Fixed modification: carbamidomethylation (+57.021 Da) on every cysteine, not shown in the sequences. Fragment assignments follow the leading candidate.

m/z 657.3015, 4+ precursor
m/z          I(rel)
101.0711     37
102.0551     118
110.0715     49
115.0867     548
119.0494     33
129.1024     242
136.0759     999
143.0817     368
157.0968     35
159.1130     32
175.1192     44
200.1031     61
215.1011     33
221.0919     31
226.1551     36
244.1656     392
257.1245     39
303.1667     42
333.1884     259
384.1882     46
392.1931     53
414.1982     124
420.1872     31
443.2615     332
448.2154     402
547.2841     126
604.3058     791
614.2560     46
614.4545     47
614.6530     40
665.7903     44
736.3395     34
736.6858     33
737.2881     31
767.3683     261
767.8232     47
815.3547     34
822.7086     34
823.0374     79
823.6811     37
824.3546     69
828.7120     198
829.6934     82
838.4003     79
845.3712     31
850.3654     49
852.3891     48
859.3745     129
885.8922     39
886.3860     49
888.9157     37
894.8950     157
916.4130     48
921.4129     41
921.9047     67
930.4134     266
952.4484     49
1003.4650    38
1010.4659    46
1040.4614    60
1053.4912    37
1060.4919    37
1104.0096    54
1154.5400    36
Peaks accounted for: 175.12 [y1 +R], 333.19 [y3 +TG], 448.22 [y4 +D], 547.28 [y5 +V], 604.31 [y6 +G], 767.37 [y7 +Y], 384.19 [y7 2+], 838.40 [y8 +A], 952.45 [y9 +N], 1053.49 [y10 +T], 1154.54 [y11 +T], 888.92 [y16 2+], 1060.49 [y19 2+ +DDI], 1104.01 [y20 2+ +S], 736.34 [y20 3+], 828.71 [y23 3+ +GGY], 852.39 [y24 3+ +A], 143.08 [b2 +AA], 200.10 [b3 +G], 257.12 [b4 +G], 420.19 [b5 +Y], 850.37 [b9], 894.90 [b17 2+], 930.41 [b18 2+ +A], 1040.46 [b20 2+ +YG], 885.89 [b17-H2O 2+], 886.39 [b17-NH3 2+], 921.41 [b18-H2O 2+], 921.90 [b18-NH3 2+], 115.09 [a2], 392.19 [a5], 129.10 [GV-CO internal], 157.10 [GV internal], 215.10 [VD internal], 221.09 [GY internal], 101.07 [imm(Q)], 110.07 [imm(H)], 136.08 [imm(Y)]
Potential peptides: {"AAGGYSDDINKQHDTTNAYGVDTGR": 0.99}
Mods: none
Calculated mass: 2625.1692 Da
Mass error: +2.9 ppm
Bond coverage: 17 of 24
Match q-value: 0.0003
Precursor neutral mass: 2625.177 Da
Specificity: one end was not made by the enzyme
Residues the ladder does not order: D7-I9, N10-D14, T23-G24

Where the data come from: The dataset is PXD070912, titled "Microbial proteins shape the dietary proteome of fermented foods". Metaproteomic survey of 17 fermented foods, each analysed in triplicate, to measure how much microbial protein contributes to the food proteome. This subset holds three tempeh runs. Conditions of this sample: material: tempeh; extract: SDS lysate, S-Trap tryptic peptides. Protein cleavage by trypsin. Acquisition: HCD on Orbitrap Exploris 480.